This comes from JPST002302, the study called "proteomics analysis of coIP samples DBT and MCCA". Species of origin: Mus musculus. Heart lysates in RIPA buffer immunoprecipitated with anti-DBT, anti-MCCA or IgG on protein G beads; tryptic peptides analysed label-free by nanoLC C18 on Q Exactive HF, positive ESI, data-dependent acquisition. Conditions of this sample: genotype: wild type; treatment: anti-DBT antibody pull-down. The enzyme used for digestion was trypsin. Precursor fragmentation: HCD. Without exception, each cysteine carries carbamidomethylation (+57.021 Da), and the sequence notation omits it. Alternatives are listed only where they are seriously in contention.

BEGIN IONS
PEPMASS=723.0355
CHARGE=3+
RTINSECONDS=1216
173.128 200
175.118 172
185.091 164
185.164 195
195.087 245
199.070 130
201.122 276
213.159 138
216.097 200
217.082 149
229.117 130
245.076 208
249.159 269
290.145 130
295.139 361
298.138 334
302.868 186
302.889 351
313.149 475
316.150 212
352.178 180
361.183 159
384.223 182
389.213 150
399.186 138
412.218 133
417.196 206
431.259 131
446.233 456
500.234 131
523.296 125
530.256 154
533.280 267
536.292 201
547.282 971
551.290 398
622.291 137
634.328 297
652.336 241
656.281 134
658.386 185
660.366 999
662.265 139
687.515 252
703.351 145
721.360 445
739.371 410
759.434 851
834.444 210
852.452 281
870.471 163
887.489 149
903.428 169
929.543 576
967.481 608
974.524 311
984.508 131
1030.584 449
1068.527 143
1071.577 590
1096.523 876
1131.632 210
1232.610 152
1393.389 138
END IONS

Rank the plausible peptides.
HGIGSVTSIDEPSQVITGNQK (confidence 0.99)

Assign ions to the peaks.
660.366 y6, 547.282 y5, 1096.523 b11, 759.434 y7, 967.481 b10, 1071.577 y10, 313.149 int PSQ, 446.233 y4, 721.360 b8-H2O, 739.371 b8, 551.290 b6, 295.139 int PSQ-H2O, 298.138 int SID-H2O, 974.524 y9, 634.328 b7-H2O, 852.452 b9, 201.122 int VT, 533.280 b6-H2O, 195.087 b2, 652.336 b7, 316.150 int SID, 834.444 b9-H2O, 245.076 int DE, 417.196 int TSID, 536.292 y10^2, 216.097 int SQ, 173.128 int VT-CO, 185.164 int VI-CO, 185.091 int PS, 870.471 y8-NH3, 361.183 b8-H2O^2, 530.256 y5-NH3, 389.213 y3, 887.489 y8, 217.082 int DE-CO, 1068.527 a11, 213.159 int VI, 412.218 int PSQV, 229.117 int ID, 523.296 a6

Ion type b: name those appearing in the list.
b2, b6, b7, b8, b9, b10 and b11.

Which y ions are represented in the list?
y3, y4, y5, y6, y7, y8, y9 and y10.